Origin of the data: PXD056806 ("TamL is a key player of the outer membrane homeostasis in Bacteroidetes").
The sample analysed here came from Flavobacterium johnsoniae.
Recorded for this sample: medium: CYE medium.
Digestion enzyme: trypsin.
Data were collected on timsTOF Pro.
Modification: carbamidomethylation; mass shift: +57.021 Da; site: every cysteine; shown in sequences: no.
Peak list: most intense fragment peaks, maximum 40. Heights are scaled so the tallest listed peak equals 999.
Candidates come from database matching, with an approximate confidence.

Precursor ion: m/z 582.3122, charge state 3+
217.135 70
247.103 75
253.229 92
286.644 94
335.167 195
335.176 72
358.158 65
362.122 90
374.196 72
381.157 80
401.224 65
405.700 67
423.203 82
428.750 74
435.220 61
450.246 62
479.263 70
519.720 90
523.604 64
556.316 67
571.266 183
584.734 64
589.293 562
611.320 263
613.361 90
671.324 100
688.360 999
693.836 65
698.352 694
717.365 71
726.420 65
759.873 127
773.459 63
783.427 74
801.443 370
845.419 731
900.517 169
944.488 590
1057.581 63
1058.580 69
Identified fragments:
  335.176 y3
  611.320 y5
  698.352 y6
  845.419 y7
  944.488 y8
  1057.581 y9
  589.293 b6
  688.360 b7
  801.443 b8
  401.224 b8++
  900.517 b9
  783.427 b8-H2O
  1058.580 y9 M+1
Suggested sequence: KASSSQVLVFSYIGMK
Probability correct: 0.90
Not ruled out: none close
Molecular formula: C79H129N19O23S; Calculated monoisotopic mass: 1743.9229 Da; Matched intensity: 67%; Backbone bonds with an ion: 7 of 15; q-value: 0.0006; Observed mass: 1743.915 Da